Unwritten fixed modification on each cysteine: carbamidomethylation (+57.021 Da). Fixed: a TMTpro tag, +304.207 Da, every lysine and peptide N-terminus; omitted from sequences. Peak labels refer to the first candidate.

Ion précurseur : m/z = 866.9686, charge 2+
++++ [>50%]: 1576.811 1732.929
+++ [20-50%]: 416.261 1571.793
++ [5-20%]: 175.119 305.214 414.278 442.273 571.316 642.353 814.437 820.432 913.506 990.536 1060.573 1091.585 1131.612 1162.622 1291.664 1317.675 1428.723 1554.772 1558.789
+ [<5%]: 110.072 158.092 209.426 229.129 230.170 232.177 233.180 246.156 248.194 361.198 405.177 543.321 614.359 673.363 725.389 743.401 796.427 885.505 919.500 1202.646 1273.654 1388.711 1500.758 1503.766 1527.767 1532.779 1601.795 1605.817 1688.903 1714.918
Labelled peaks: 175.12 y1 +R, 246.16 y2 +A, 416.26 y4 +AV, 673.36 y7 +AAD, 820.43 y8 +F, 919.50 y9 +V, 990.54 y10 +A, 1091.59 y11 +T, 1162.62 y12 +A, 1291.66 y13 +E, 442.27 b1 +H, 571.32 b2 +E, 642.35 b3 +A, 743.40 b4 +T, 814.44 b5 +A, 913.51 b6 +V, 1060.57 b7 +F, 1131.61 b8 +A, 1202.65 b9 +A, 1317.68 b10 +D, 1388.71 b11 +A, 158.09 y1-NH3, 229.13 y2-NH3, 1273.65 y13-H2O, 725.39 b4-H2O, 796.43 b5-H2O, 414.28 a1, 543.32 a2, 614.36 a3, 885.51 a6, 1732.93 precursor, 405.18 internal FAAD, 110.07 imm(H), 305.21 cleaved tag
Interpretation: HEATAVFAADAVAR
Posterior probability: 99%
Elemental formula: C70[13C]7H122N20[15N]2O23 | Monoisotopic mass: 1731.9229 Da | Explained intensity: 68% | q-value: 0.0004 | From protein: 2-hydroxyacyl-CoA lyase 2 (ILVBL, A0A9F5IW01) | Location: 94-107 | Organism: Python bivittatus | Residues whose order the peaks leave open: none

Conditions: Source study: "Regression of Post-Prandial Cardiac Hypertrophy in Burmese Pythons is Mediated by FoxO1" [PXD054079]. Organism of origin: Python bivittatus. Conditions of this sample: material: heart ventricle tissue; mixed: pooled feeding timepoints (TMT multiplex). The proteins had been digested by trypsin. Acquisition instrument: Q Exactive HF-X. Processing: isotope clusters collapsed and converted to charge 1; other peaks left as measured.